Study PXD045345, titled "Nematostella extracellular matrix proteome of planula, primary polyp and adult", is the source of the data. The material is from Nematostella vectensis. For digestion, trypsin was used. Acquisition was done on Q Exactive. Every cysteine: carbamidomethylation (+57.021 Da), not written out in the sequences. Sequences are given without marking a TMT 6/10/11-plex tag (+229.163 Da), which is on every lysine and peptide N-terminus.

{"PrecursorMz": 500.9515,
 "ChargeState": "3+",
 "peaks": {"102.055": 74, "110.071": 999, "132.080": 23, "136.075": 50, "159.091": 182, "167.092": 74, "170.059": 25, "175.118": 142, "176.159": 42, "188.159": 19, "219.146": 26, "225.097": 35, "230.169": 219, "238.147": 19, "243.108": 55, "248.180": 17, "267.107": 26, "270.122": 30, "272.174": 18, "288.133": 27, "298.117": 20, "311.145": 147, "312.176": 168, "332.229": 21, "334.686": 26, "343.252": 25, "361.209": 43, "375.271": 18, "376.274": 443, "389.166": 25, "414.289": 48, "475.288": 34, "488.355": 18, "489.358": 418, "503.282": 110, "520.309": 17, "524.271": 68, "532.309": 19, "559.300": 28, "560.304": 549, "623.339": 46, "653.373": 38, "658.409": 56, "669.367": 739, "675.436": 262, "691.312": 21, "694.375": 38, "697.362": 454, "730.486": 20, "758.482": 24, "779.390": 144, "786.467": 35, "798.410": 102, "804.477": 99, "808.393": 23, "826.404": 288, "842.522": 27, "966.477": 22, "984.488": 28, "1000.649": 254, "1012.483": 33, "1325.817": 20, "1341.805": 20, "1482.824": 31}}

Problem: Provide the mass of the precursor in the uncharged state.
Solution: Using (m/z − 1.00728) × 3, the mass is 1499.833 Da.

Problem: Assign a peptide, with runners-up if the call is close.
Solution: CLGHEWLK
P(correct): 99%

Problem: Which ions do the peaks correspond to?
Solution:
102.055	imm E
110.071	imm H
159.091	imm W
230.169	whole tag
267.107	HE internal
376.274	y1
475.288	a2
489.358	y2
503.282	b2
532.309	a3
560.304	b3
658.409	y3-17
669.367	a4
675.436	y3
697.362	b4
786.467	y4-18
798.410	a5
804.477	y4
808.393	b5-18
826.404	b5
984.488	a6
1012.483	b6

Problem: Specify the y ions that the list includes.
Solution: y1, y2, y3 and y4.

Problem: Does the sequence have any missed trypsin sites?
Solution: Missed sites: 0.

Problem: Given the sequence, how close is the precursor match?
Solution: Theory gives m/z 500.9514; the error is then +0.1 ppm.